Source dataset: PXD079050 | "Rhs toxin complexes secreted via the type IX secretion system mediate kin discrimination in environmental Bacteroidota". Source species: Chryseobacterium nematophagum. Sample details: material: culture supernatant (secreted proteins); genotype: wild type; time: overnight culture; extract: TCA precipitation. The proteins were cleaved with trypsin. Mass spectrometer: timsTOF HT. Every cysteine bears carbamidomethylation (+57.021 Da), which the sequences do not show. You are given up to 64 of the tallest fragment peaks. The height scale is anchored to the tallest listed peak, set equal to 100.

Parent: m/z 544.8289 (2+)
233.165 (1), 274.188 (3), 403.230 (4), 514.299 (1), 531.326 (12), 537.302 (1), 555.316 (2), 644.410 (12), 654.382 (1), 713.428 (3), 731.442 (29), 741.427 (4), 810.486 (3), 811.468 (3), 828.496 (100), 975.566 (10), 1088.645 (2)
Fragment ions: 233.165 [a2], 274.188 [y2], 403.230 [y3], 514.299 [y4-NH3], 531.326 [y4], 555.316 [internal PSIKE], 644.410 [y5], 654.382 [internal PSIKEV], 713.428 [y6-H2O], 731.442 [y6], 810.486 [y7-H2O], 811.468 [y7-NH3], 828.496 [y7], 975.566 [y8], 1088.645 [p]
Suggested sequence: IFPSIKEVR [99%]
PTMs: none; Elemental formula: C51H85N13O13; Precursor mass error: +3.9 ppm; Explained intensity: 97%; Cleavages seen: 7 of 8; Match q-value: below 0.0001; Precursor neutral mass: 1087.643 Da